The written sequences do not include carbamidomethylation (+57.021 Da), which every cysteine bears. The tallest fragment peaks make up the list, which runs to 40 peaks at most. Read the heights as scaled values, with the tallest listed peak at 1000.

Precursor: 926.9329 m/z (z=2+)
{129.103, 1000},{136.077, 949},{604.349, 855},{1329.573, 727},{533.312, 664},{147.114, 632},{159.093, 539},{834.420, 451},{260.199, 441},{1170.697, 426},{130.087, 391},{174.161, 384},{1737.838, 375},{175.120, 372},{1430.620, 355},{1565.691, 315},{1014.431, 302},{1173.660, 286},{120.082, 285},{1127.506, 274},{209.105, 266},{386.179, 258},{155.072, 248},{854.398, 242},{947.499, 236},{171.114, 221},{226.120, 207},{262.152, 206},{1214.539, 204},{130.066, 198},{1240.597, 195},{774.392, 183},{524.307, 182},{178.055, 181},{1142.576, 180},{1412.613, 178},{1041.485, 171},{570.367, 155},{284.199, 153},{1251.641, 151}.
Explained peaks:
* 147.11 = y1 +K
* 260.20 = y2 +L
* 524.31 = y4 +TY
* 1737.84 = y14
* 386.18 = b3 +DNR
* 854.40 = b7
* 1014.43 = b8 +C
* 1127.51 = b9 +L
* 1214.54 = b10 +S
* 1329.57 = b11 +D
* 1430.62 = b12 +T
* 129.10 = y1-H2O
* 130.09 = y1-NH3
* 1412.61 = b12-H2O
* 226.12 = int PQ
* 136.08 = imm. Y
* 159.09 = imm. W
Sequence: DNRPQGWCLSDTYLK, probability 0.99
Molecular formula: C80H121N23O26S
Calculated monoisotopic mass: 1851.8574 Da
Backbone bonds with an ion: 10 of 14
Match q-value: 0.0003
Protein match: Mediator of RNA polymerase II transcription subunit 23 (MED23, Q9ULK4)
Position in protein: 1036-1050
Taxon: Homo sapiens
Order taken from the database: N2-R3, P4-W7

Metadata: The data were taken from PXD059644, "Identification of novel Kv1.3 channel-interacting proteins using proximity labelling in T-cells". The biological source of the sample is Homo sapiens. Conditions of this sample: strain: Jurkat clone E6-1; material: cells; medium: RPMI-1640 with 10% FBS. Cleaved with trypsin. MS/MS acquired on Q Exactive. Fragment m/z values are singly charged equivalents where a charge could be assigned, and as recorded otherwise.